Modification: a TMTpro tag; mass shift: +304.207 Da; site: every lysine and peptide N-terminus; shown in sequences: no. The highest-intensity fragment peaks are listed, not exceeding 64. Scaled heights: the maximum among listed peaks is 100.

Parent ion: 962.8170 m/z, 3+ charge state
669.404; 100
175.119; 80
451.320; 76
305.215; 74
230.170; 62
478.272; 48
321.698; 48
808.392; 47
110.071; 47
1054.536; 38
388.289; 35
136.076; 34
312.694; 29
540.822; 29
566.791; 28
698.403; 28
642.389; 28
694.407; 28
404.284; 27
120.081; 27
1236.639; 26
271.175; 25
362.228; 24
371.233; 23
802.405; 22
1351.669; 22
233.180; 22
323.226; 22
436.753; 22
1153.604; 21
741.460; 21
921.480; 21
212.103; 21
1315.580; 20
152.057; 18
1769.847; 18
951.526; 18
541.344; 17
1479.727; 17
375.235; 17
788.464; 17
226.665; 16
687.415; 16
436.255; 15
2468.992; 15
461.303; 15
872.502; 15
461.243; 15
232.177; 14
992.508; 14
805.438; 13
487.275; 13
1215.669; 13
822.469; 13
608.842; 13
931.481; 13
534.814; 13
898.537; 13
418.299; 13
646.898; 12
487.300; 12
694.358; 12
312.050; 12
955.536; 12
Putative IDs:
1. VHTVMTLEQQDM(ox)VCYTAQTLVR - confident, 99%
Mods: oxidation on M12
Chemical formula: C117[13C]7H205N31[15N]2O39S3
Cleavages seen: 13 of 21
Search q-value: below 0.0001
Source protein: Interleukin enhancer-binding factor 2 (ILF2, Q12905)
Organism: Homo sapiens
Measured neutral mass: 2885.429 Da
Ions assigned: 110.071 [Imm-H] | 136.076 [Imm-Y] | 175.119 [y1] | 271.175 [b2++] | 305.215 [intact tag] | 312.694 [b3-H2O++] | 321.698 [b3++] | 362.228 [b4-H2O++] | 371.233 [b4++] | 404.284 [b1] | 436.753 [b5++] | 478.272 [b6-H2O++] | 487.275 [b6++] | 534.814 [b7-H2O++] | 541.344 [b2] | 642.389 [b3] | 669.404 [y6-H2O] | 687.415 [y6] | 741.460 [b4] | 788.464 [y7] | 872.502 [b5] | 951.526 [y8] | 955.536 [b6-H2O] | 1054.536 [y9] | 1153.604 [y10] | 1215.669 [b8] | 1236.639 [y11-CH4SO] | 1351.669 [y12-CH4SO] | 1479.727 [y13-CH4SO]

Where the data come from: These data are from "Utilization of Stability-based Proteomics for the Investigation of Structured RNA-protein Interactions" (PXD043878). The biological material was derived from Homo sapiens. The sample was digested using trypsin. Spectra were recorded on Orbitrap Exploris 480 using HCD fragmentation.